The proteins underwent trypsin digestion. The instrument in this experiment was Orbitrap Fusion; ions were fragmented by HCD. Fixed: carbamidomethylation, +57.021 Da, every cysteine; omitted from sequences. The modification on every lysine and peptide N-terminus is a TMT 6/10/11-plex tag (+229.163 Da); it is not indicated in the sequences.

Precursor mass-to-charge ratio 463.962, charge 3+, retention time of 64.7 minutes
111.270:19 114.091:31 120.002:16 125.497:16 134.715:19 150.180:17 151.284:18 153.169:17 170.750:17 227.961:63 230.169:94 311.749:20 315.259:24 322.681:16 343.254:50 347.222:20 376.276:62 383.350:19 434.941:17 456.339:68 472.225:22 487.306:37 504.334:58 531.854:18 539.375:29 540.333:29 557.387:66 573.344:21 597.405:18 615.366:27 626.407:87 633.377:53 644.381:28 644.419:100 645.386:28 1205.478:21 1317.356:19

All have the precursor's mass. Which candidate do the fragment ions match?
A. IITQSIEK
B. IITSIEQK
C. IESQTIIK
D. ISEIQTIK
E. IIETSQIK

B fits best.

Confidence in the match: 99%
Peak labels: 644.419 [b4], 230.169 [intact tag], 626.407 [b4-H2O], 456.339 [b2], 557.387 [b3], 376.276 [y1], 504.334 [y2], 633.377 [y3], 343.254 [b1], 487.306 [y2-NH3], 539.375 [b3-H2O], 615.366 [y3-H2O], 315.259 [a1]